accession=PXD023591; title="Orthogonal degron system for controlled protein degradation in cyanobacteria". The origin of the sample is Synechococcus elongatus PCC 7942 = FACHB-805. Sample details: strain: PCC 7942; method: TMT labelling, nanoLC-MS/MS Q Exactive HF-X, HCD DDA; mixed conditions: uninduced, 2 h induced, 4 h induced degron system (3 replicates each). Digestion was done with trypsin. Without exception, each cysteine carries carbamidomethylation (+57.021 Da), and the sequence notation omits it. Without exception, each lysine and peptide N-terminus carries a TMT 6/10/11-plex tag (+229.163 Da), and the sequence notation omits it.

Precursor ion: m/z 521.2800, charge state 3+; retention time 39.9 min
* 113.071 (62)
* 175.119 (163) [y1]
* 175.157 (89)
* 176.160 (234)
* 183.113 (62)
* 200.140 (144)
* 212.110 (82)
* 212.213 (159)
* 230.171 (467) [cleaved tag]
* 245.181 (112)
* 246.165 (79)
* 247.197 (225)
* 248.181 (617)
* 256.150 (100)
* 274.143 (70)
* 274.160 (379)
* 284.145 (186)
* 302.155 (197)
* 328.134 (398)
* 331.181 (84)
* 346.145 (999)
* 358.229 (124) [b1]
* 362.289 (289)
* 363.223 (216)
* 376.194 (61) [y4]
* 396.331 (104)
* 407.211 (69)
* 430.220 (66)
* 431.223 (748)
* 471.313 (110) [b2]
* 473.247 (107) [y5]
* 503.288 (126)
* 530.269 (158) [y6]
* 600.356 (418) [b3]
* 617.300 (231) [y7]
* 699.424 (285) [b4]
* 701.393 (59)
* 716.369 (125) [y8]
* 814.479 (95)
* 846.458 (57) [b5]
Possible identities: {"QLEVM(+15.99)VSGPGSGR": "confident, 99%"}
Mods: oxidation on M5; Molecular formula: C62[13C]4H113N18[15N]O22S; Precursor error: +3.1 ppm; Matched intensity: 28%; Bonds covered: 10 of 12; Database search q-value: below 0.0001